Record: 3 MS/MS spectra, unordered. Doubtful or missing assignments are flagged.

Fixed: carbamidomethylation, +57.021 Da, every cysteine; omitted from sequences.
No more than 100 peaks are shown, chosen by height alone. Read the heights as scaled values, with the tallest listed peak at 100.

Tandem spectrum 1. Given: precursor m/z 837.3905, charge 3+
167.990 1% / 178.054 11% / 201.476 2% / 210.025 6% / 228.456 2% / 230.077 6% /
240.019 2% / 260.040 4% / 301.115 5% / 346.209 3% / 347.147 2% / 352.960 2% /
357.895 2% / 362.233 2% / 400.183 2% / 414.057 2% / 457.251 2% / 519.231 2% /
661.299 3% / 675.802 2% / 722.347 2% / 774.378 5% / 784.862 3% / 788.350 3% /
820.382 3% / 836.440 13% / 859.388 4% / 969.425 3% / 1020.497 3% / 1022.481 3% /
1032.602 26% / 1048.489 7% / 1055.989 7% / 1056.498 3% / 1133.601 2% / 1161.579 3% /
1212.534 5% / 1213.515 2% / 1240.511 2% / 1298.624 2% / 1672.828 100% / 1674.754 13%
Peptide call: NDAVSGHSQSSAAHIS(fo)SSEGVQAQK [10%] / NDAVSGHSQSSAAHISS(fo)SEGVQAQK [10%] / NDAVSGHSQSSAAHISSS(fo)EGVQAQK [10%]
The fragments leave the site open.
Precursor neutral mass: 2509.150 Da
Explained peaks (first sequence): 346.21 (y3); 1048.49 (y10); 1161.58 (y11); 1298.62 (y12); 1055.99 (y21++); 230.08 (b2); 301.12 (b3); 400.18 (b4); 1212.53 (b13); 969.43 (b20++); 1056.50 (y21++ isotope)

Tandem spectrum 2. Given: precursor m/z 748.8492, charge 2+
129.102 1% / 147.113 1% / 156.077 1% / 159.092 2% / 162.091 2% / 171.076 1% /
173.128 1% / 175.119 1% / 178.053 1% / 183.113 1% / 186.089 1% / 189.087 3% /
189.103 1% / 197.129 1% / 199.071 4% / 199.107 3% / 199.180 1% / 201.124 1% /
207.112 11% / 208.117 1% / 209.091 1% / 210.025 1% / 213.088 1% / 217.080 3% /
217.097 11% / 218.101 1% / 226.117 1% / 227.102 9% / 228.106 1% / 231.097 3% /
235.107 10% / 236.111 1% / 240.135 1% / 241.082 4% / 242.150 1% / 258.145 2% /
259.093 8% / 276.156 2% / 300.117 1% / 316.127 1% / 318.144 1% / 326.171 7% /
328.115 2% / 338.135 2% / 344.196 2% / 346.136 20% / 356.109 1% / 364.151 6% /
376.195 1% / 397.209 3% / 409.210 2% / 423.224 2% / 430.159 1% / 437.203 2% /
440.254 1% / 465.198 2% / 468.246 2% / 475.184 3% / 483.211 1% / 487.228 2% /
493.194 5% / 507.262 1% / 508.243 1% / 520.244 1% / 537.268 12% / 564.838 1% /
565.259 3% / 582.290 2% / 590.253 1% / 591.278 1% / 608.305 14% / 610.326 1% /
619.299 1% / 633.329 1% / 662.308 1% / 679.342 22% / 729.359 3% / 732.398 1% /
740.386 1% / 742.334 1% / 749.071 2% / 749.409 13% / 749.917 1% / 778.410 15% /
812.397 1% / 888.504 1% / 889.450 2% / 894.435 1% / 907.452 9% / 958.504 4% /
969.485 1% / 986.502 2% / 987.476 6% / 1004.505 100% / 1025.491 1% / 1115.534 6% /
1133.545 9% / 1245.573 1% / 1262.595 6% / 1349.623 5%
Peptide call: FSEEPEVAANFT(fo)K [90%]
Calculated monoisotopic mass: 1495.6831 Da
Share of listed intensity explained: 82%
Precursor neutral mass: 1495.684 Da
Stretches of unproven order: none
Explained peaks: 147.11 (y1); 276.16 (y2); 423.22 (y3); 537.27 (y4); 608.31 (y5); 679.34 (y6); 778.41 (y7); 907.45 (y8); 1004.51 (y9); 1133.55 (y10); 1262.60 (y11); 1349.62 (y12); 235.11 (b2); 364.15 (b3); 493.19 (b4); 129.10 (y1-H2O); 258.15 (y2-H2O); 520.24 (y4-NH3); 591.28 (y5-NH3); 662.31 (y6-NH3); 889.45 (y8-H2O); 986.50 (y9-H2O); 987.48 (y9-NH3); 1115.53 (y10-H2O); 1245.57 (y11-NH3); 217.10 (b2-H2O); 346.14 (b3-H2O); 475.18 (b4-H2O); 207.11 (a2); 465.20 (a4); 186.09 (int AN); 189.09 (int SE-CO); 199.07 (int SE-H2O); 199.11 (int EP-CO); 209.09 (int EP-H2O); 217.08 (int SE); 227.10 (int EP); 231.10 (int EE-CO); 241.08 (int EE-H2O); 242.15 (int VAA); 259.09 (int EE); 326.17 (int PEV); 397.21 (int PEVA); 468.25 (int PEVAA); 582.29 (int PEVAAN); 208.12 (a2 isotope); 218.10 (b2-H2O isotope); 228.11 (int EP isotope); 236.11 (b2 isotope)

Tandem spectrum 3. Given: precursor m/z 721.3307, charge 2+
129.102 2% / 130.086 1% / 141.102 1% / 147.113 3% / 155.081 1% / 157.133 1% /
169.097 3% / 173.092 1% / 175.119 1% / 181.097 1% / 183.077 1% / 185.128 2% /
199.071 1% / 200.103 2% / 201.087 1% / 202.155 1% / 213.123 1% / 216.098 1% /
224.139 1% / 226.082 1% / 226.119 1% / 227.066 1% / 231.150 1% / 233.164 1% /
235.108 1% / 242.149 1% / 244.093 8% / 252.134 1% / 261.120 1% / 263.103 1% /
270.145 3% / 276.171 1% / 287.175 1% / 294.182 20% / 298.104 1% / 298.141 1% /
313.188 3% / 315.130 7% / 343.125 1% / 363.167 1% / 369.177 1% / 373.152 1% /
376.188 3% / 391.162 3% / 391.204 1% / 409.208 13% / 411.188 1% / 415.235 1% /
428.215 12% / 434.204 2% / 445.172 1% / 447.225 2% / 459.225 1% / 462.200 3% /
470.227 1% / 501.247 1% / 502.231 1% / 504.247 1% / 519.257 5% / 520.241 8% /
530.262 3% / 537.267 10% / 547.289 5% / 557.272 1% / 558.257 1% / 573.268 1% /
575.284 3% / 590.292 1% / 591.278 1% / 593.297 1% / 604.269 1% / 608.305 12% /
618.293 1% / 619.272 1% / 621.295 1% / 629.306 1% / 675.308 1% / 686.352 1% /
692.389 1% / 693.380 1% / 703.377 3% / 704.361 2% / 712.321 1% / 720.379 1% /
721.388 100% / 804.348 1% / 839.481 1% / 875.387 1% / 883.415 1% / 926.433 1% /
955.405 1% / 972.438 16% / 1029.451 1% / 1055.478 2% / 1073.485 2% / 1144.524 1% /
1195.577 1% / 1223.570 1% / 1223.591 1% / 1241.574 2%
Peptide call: AEPATPAEAAQS(fo)DR [85%]
Calculated monoisotopic mass: 1440.6481 Da
Share of listed intensity explained: 12%
Precursor neutral mass: 1440.647 Da
Stretches of unproven order: A1-E2, A10-D13
Explained peaks: 175.12 (y1); 604.27 (y5); 675.31 (y6); 804.35 (y7); 875.39 (y8); 972.44 (y9); 1073.49 (y10); 1144.52 (y11); 1241.57 (y12); 621.30 (y12++); 201.09 (b2); 298.14 (b3); 369.18 (b4); 470.23 (b5); 955.41 (y9-NH3); 1055.48 (y10-H2O); 1223.57 (y12-H2O); 183.08 (b2-H2O); 173.09 (a2); 270.15 (a3); 712.32 (prec-H2O++)

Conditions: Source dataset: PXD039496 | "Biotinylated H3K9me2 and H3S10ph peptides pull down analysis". Species sampled: Mus musculus. Mouse spermatogonial stem cells were differentiated in vitro for 48 h by co-culture with testicular somatic cells, and lysates were used for pull-down with biotinylated histone H3 peptides. Unmodified H3, H3K9me2 and H3S10ph peptide baits (three replicates each) were compared to identify modification-specific binding proteins. Enzyme used for proteolysis: trypsin. These spectra were measured on Orbitrap Fusion Lumos. Note that fragments of known charge are reported as if singly charged.